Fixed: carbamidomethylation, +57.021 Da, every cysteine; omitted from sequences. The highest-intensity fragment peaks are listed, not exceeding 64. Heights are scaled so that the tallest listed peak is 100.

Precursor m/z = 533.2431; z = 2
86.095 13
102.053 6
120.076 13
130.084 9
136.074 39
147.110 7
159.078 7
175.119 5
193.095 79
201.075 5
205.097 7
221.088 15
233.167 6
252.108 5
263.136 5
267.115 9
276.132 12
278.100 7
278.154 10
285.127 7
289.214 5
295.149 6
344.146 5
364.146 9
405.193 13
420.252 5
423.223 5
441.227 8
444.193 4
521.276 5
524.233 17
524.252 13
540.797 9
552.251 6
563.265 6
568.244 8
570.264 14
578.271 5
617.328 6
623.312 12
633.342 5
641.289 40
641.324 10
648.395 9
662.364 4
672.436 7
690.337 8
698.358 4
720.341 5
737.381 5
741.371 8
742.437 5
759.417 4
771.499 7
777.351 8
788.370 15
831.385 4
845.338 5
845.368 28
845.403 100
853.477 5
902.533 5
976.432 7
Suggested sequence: GYGFAEYMK
Posterior probability: 99%
Mods: none; Formula: C50H68N10O14S; Calculated monoisotopic mass: 1064.4637 Da; Explained intensity: 49%; Backbone bonds with an ion: 6 of 8; Taxon: Homo sapiens; Neutral mass: 1064.472 Da; Order not shown by the fragments: G1-Y2, E6-Y7
Ions assigned: y7 at 845.403 | a2 at 193.095 | y5 at 641.289 | imm. Y at 136.074 | prec-H2O²⁺ at 524.233 | y6 at 788.370 | b2 at 221.088 | y4 at 570.264 | y2 at 278.154 | y1-NH3 at 130.084 | y1 at 147.110 | GF internal at 205.097 | y4-H2O at 552.251

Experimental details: The biological material was derived from Homo sapiens. Conditions of this sample: strain: 414C2 induced pluripotent stem cell line; material: cells. Protein digestion was performed with trypsin. The instrument was TripleTOF 5600.